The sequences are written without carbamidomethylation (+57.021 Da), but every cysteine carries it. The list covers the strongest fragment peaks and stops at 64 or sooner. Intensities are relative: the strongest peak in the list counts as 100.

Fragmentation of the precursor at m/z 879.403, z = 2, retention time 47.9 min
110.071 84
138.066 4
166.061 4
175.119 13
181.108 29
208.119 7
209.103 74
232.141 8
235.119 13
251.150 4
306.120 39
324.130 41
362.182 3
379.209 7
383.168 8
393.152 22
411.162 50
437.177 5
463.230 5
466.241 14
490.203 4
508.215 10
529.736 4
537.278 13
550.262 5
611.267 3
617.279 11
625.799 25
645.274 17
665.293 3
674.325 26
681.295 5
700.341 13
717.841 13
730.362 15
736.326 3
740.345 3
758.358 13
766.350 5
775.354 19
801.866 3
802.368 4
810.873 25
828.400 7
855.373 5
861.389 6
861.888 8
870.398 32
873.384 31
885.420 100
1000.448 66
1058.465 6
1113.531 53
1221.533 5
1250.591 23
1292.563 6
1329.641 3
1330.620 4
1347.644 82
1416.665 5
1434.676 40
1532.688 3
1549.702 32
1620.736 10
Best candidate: HADSPHLDGQYASFGR
Assignment confidence: confident
Modified residues: none | Chemical formula: C76H108N24O25 | Explained intensity: 97% | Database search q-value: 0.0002 | Termini: one end was not made by the enzyme
Matched peaks:
110.071 84 imm(H)
138.066 4 ?
166.061 4 ?
175.119 13 y1
181.108 29 a2
208.119 7 ?
209.103 74 b2
232.141 8 y2
235.119 13 PH internal
251.150 4 HL internal
306.120 39 b3-H2O
324.130 41 b3
362.182 3 y3-NH3
379.209 7 y3
383.168 8 a4
393.152 22 b4-H2O
411.162 50 b4
437.177 5 DSPH internal
463.230 5 PHLD internal
466.241 14 y4
490.203 4 b5-H2O
508.215 10 b5
529.736 4 b10^2+
537.278 13 y5
550.262 5 ?
611.267 3 b11^2+
617.279 11 y11-NH3^2+
625.799 25 y11^2+
645.274 17 b6
665.293 3 ?
674.325 26 y12^2+
681.295 5 b13-H2O^2+
700.341 13 y6
717.841 13 y13^2+
730.362 15 a7
736.326 3 ?
740.345 3 b7-H2O
758.358 13 b7
766.350 5 y14-H2O^2+
775.354 19 y14^2+
801.866 3 y15-H2O^2+
802.368 4 y15-NH3^2+
810.873 25 y15^2+
828.400 7 y7
855.373 5 b8-H2O
861.389 6 ?
861.888 8 ?
870.398 32 parent-H2O^2+
873.384 31 b8
885.420 100 y8
1000.448 66 y9
1058.465 6 b10
1113.531 53 y10
1221.533 5 b11
1250.591 23 y11
1292.563 6 b12
1329.641 3 y12-H2O
1330.620 4 y12-NH3
1347.644 82 y12
1416.665 5 y13-H2O
1434.676 40 y13
1532.688 3 y14-NH3
1549.702 32 y14
1620.736 10 y15

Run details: Protease: trypsin. Fragmentation by HCD; spectra measured on Orbitrap Exploris 480.